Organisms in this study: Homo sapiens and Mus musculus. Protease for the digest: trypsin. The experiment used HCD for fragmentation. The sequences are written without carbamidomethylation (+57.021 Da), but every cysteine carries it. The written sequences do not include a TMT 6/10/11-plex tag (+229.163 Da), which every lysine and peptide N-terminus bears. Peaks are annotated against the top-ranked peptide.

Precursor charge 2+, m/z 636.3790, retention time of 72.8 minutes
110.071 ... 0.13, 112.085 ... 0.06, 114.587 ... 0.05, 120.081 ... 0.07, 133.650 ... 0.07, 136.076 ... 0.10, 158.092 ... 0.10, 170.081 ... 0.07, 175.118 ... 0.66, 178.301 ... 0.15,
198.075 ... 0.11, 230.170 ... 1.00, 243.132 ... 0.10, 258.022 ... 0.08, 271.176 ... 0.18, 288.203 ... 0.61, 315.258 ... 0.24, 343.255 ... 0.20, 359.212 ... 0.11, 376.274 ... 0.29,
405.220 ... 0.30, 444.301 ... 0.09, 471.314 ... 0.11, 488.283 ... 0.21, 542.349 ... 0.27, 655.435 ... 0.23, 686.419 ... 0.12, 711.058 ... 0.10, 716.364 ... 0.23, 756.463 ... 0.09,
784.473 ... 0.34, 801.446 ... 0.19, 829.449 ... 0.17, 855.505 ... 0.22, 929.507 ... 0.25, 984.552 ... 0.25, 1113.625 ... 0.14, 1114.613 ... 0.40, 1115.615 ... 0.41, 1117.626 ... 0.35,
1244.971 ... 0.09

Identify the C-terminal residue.
R, arginine.

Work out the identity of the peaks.
230.170 (tag ion), 175.118 (y1), 288.203 (y2), 784.473 (b5), 542.349 (b3), 929.507 (y8), 984.552 (b7), 315.258 (a1), 655.435 (b4), 855.505 (b6), 488.283 (y4), 343.255 (b1), 801.446 (y7), 271.176 (y2-NH3), 471.314 (b2), 158.092 (y1-NH3), 243.132 (int. LE), 112.085 (Imm-R-NH3)

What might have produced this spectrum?
IQALEAELR
How sure: confident